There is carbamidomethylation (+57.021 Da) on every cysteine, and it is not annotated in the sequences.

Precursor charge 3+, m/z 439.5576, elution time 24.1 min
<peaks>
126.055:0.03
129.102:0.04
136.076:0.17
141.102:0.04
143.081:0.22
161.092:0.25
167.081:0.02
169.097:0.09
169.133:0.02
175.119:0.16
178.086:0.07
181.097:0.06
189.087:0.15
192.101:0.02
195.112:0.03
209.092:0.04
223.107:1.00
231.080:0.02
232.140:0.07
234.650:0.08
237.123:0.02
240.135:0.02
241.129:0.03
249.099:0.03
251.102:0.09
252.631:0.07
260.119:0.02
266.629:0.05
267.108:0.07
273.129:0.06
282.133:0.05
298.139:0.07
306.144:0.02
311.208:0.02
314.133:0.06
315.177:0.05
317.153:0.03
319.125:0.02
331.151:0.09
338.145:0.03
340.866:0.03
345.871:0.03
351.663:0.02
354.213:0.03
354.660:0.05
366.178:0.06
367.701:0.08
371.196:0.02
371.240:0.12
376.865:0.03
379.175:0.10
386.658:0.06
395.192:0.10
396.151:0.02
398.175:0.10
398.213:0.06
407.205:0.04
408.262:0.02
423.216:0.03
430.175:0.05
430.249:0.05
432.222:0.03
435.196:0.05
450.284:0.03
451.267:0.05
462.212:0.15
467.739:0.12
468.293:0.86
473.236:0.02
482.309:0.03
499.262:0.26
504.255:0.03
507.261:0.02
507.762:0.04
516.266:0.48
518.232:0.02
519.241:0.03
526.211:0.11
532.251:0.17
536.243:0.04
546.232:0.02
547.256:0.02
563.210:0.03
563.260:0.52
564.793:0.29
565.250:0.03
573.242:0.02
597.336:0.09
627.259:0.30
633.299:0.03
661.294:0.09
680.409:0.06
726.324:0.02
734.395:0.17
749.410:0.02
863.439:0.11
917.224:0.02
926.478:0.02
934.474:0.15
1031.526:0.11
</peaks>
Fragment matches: y4 (468.293) | y9 2+ (516.266) | y10 2+ (564.793) | a2 (161.092) | y6 (734.395) | internal PPAEH (532.251) | y1 (175.119) | b2 (189.087) | y8 (934.474) | y3 (371.240) | y8 2+ (467.739) | y9 (1031.526) | y7 (863.439) | internal PPAE (395.192) | y5 (597.336) | internal PPAEHE (661.294) | y4 2+ (234.650) | y6 2+ (367.701) | internal PAE (298.139) | y4-NH3 (451.267) | internal PAEH (435.196) | y4-H2O (450.284) | y10 3+ (376.865) | y7 2+ (432.222) | y7-H2O 2+ (423.216) | y3-NH3 (354.213) | internal AEH (338.145) | y9-H2O 2+ (507.261) | b7-H2O 2+ (351.663) | internal EHE (396.151)
Sequence: STPPAEHEPPVR, 0.99
Molecular formula: C57H89N17O19 | Calculated mass: 1315.6521 Da | Error: -0.8 ppm | Bonds covered: 9 of 11 | Measured neutral mass: 1315.651 Da | Order not shown by the fragments: S1-T2, P10-V11

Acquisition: Digest: trypsin. Acquisition was done on Orbitrap Fusion.